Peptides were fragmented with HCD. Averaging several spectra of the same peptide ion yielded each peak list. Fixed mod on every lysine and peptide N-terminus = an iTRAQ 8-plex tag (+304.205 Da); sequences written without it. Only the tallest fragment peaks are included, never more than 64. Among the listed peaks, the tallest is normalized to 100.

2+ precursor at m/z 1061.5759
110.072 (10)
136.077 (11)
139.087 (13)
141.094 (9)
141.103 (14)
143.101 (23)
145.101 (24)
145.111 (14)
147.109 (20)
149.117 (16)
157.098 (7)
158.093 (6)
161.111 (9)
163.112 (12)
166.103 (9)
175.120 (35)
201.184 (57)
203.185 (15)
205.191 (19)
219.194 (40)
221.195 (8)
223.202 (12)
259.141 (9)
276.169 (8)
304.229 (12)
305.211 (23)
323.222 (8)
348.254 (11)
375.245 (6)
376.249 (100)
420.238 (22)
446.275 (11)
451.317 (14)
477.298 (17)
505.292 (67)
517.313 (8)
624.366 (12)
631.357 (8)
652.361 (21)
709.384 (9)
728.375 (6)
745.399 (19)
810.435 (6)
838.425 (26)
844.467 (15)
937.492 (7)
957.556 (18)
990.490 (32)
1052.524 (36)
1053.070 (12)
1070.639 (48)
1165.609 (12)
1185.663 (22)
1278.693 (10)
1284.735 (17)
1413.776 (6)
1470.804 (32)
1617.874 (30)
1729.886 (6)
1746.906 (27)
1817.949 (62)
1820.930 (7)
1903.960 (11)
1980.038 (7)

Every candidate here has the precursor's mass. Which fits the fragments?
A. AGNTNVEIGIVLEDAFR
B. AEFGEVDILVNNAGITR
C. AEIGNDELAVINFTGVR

B
Matches (b and y ions) = 6 for A, 24 for B and 5 for C.

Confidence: confident, 99%
Identified fragments: 175.12 = y1, 276.17 = y2, 446.28 = y4, 517.31 = y5, 631.36 = y6, 745.40 = y7, 844.47 = y8, 957.56 = y9, 1070.64 = y10, 1185.66 = y11, 1284.74 = y12, 1413.78 = y13, 1470.80 = y14, 1617.87 = y15, 1746.91 = y16, 376.25 = b1, 505.29 = b2, 652.36 = b3, 709.38 = b4, 838.43 = b5, 937.49 = b6, 1052.52 = b7, 1165.61 = b8, 1278.69 = b9, 158.09 = y1-NH3, 259.14 = y2-NH3, 728.38 = y7-NH3, 1729.89 = y16-NH3, 348.25 = a1, 477.30 = a2, 624.37 = a3, 810.44 = a5, 1053.07 = p-NH3(2+), 305.21 = tag ion